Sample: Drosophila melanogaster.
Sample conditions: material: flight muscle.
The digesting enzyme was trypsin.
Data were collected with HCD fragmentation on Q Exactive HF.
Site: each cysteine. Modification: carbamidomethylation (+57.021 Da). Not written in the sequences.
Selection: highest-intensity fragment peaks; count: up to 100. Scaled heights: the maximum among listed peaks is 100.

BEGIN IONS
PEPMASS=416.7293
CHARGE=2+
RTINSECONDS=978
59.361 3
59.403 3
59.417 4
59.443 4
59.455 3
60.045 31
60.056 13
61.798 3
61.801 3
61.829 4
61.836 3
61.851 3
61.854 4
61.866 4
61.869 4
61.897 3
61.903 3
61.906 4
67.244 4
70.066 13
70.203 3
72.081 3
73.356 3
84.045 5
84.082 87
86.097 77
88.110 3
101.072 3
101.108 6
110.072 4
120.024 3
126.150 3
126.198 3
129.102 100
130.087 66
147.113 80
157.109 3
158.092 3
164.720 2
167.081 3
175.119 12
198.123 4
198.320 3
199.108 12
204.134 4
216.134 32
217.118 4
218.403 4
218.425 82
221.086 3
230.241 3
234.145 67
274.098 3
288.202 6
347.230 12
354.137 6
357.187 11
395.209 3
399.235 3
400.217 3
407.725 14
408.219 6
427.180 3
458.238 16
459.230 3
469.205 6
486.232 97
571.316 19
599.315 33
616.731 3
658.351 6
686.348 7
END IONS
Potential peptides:
1. REAELSK	95%
Modifications: none
Molecular formula: C34H61N11O13
Theoretical neutral mass: 831.4450 Da
Precursor error: -1.2 ppm
Explained intensity: 73%
Residues whose order the peaks leave open: R1-A3
What each peak is:
147.113  y1+
234.145  y2+
347.230  y3+
357.187  b3+
486.232  b4+
599.315  b5+
686.348  b6+
129.102  y1-H2O+
130.087  y1-NH3+
216.134  y2-H2O+
217.118  y2-NH3+
469.205  b4-NH3+
458.238  a4+
571.316  a5+
658.351  a6+
407.725  precursor-H2O++
408.219  precursor-NH3++
60.045  imm(S)
84.045  imm(E-H2O)
84.082  imm(K-NH3)
86.097  imm(L/I)
101.108  imm(K)